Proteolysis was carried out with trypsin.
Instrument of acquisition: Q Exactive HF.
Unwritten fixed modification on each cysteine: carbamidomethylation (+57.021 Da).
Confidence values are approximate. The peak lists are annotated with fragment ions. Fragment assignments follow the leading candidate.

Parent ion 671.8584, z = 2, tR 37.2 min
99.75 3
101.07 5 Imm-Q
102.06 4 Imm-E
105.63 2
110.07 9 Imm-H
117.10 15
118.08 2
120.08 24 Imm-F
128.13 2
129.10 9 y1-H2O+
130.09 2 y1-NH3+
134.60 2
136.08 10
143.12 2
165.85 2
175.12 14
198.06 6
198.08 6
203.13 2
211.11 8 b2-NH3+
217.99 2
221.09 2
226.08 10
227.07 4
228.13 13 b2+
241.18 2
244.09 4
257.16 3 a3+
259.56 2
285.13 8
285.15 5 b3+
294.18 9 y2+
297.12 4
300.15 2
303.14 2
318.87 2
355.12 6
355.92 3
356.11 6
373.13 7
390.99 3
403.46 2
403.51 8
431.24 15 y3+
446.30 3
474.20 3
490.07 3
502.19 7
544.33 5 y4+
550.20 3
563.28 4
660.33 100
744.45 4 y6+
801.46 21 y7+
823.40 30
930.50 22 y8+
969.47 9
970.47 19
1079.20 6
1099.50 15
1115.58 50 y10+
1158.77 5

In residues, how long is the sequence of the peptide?
The peptide is 12 residues long.

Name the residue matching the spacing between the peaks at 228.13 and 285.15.
Peak-to-peak difference 57.02; matches glycine (G), residue mass 57.02.

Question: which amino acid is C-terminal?
Lysine [K].

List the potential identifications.
VQGQEGSIIHFK
Certainty: very strong, 99%
Probably co-isolated: QDEFYPGTTER (2+), giving 175.12: y1+, 244.09: b2+, 373.13: b3+, 563.28: y5+, 660.33: y6+, 823.40: y7+, 970.47: y8+, 1099.50: y9+